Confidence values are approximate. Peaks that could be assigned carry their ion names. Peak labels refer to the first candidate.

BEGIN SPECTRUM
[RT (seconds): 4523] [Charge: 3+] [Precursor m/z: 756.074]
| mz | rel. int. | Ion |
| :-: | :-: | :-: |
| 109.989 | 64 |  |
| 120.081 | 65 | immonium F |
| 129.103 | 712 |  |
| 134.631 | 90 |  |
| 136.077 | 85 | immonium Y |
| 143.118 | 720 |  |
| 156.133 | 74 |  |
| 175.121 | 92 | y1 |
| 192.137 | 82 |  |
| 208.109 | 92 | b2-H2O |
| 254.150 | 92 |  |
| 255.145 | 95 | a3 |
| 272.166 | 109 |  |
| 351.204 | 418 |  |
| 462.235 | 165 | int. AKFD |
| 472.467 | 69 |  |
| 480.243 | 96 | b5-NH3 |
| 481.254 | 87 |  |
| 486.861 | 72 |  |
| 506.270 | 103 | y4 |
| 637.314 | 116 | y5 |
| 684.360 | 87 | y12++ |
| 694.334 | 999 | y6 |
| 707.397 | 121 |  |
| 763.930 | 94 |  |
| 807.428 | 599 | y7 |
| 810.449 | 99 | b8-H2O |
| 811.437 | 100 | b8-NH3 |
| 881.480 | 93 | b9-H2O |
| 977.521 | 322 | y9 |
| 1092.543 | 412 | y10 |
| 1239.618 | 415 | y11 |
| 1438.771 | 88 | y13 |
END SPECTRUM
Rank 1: QPGITFIAAKFDGILGMAYPR
Estimated probability: 0.99
Modifications: none | Monoisotopic mass: 2265.1980 Da | Matched intensity: 60% | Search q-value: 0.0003 | Protein match: Cathepsin D (CTSD, P07339) | Location: 185-205 | Observed mass: 2265.200 Da | Order not fixed by the main ion series: Q1-A8, G13-I14, A18-P20

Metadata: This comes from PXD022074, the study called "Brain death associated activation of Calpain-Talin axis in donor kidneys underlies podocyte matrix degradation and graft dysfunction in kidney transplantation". The sample comes from Homo sapiens. Conditions of this sample: run type: fraction series; material: kidney cortex biopsy, pooled; fraction: gel slice 18. Digestion of the proteins employed trypsin. These spectra were measured on Q Exactive HF.